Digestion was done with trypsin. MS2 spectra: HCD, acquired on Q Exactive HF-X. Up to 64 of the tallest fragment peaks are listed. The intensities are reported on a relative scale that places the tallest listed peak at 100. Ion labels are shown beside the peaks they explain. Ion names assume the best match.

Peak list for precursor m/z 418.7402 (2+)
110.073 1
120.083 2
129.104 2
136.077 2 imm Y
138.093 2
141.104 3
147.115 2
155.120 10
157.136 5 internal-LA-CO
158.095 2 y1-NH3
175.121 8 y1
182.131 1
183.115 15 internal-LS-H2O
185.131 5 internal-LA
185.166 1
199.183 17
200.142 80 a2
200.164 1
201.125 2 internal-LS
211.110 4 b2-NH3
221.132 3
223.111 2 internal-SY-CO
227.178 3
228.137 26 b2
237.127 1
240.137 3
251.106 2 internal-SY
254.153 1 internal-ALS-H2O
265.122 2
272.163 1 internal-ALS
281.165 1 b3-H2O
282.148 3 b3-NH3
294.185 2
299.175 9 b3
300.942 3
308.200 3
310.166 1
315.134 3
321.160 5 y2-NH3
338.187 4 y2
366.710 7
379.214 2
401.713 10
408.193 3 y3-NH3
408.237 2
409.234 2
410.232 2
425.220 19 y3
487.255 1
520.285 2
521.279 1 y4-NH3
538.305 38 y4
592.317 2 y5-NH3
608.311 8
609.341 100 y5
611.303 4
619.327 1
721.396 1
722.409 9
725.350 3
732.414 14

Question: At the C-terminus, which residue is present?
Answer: Arginine (R)

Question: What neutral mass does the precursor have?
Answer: From (m/z − 1.00728) × 2 we get 835.466 Da.

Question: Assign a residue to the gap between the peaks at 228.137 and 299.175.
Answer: The gap is 71.038, which matches alanine (A), residue mass 71.037.

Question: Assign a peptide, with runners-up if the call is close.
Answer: NLALSYR - almost certain, 99%

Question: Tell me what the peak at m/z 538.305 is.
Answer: m/z 538.305 is labelled y4, which refers to the last 4 residues (LSYR), charge 1+.